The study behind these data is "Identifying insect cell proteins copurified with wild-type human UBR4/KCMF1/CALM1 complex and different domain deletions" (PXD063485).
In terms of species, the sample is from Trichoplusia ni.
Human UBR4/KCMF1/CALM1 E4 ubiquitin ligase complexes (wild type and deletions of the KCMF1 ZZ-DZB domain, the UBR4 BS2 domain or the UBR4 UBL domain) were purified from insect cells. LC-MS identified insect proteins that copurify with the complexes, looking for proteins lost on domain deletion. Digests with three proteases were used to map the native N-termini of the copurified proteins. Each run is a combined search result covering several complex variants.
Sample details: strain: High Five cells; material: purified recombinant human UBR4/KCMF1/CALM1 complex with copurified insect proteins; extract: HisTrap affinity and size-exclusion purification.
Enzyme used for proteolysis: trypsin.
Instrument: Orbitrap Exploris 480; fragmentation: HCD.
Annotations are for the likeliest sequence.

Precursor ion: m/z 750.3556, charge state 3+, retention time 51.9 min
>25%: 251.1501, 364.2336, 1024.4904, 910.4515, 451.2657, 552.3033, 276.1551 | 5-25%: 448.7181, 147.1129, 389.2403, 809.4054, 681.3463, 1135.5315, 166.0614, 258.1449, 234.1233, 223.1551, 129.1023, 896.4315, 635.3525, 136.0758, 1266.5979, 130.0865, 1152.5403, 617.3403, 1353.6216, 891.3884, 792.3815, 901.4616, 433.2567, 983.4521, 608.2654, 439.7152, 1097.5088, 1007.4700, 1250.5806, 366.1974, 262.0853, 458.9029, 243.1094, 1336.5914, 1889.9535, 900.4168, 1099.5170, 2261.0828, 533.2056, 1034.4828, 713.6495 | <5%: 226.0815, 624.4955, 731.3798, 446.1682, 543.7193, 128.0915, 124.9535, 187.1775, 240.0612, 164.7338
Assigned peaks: y1 147.1129, y2 276.1551, y3 389.2403, y4 552.3033, y5 681.3463, y6 809.4054, y7 910.4515, y8 1024.4904, y9 1152.5403, y10 1266.5979, y11 1353.6216, b2 251.1501, b3 364.2336, b4 451.2657, b6 635.3525, b8 896.4315, b8^2+ 448.7181, b9 983.4521, b10 1097.5088, y1-H2O 129.1023, y1-NH3 130.0865, y2-H2O 258.1449, y6-NH3 792.3815, y8-NH3 1007.4700, y9-NH3 1135.5315, y11-NH3 1336.5914, y15-NH3^2+ 891.3884, b4-H2O 433.2567, b6-H2O 617.3403, b7-H2O 731.3798, b7-H2O^2+ 366.1974, b8-H2O^2+ 439.7152, a2 223.1551, int NQ 243.1094, int NM(+15.99) 262.0853, int PSNM(+15.99) 446.1682, int PSNM(+15.99)S 533.2056, immonium Y 136.0758
Assignment: LHISPSNM(+15.99)SNQNTQEYLEK (confident)
Modified residues: oxidation on M8 | Calculated monoisotopic mass: 2248.0430 Da | Bond coverage: 15 of 18 | Protein: Histone deacetylase (LOC113496752, A0A7E5VU84) | Residues: 344-362 | Protein's organism: Trichoplusia ni | Observed mass: 2248.045 Da